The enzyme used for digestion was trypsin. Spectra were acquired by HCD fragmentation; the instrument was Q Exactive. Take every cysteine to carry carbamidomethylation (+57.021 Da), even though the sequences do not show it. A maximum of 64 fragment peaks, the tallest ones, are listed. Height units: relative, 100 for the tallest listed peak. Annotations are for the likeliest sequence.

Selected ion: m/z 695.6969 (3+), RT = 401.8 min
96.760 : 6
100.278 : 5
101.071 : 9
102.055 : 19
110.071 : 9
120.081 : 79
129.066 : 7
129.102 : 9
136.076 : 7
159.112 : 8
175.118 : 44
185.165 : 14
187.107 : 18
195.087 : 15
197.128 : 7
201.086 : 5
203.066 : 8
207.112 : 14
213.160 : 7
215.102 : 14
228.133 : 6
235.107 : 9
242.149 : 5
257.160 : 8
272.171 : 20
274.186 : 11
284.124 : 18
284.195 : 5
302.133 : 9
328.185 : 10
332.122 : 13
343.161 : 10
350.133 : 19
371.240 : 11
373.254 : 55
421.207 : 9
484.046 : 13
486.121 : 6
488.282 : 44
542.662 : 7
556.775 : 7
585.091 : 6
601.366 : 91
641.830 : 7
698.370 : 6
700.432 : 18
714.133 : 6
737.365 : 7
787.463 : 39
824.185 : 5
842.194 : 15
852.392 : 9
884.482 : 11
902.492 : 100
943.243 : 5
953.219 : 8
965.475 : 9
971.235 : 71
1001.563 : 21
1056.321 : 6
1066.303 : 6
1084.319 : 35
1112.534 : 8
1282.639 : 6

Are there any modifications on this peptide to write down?
Modifications to report: none.

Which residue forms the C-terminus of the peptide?
Arginine [R].

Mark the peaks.
y1 +R at 175.118; y2 +P at 272.171; y3 +V at 371.240; y6 +NHD at 737.365; y7 +D at 852.392; y8 +L at 965.475; y9 +F at 1112.534; y9(2+) at 556.775; y11 +GL at 1282.639; y11(2+) at 641.830; y12(2+) +L at 698.370; b2 +FS at 235.107; b3 +D at 350.133; b3-18 at 332.122; a2 at 207.112; internal-SDV-18 at 284.124; internal-LLG at 284.195; internal-SDV at 302.133; internal-DVQ at 343.161; Imm-Q at 101.071; Imm-H at 110.071; Imm-F at 120.081

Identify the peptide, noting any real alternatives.
FSDVQLLGLFLDNHDVPR [0.99]

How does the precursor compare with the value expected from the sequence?
The error is -0.1 ppm, given a calculated m/z of 695.6970.

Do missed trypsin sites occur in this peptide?
It has none.

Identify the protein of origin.
alpha-amylase (TRIADDRAFT_58902, B3S3Z8, Trichoplax adhaerens), residues 285 to 302.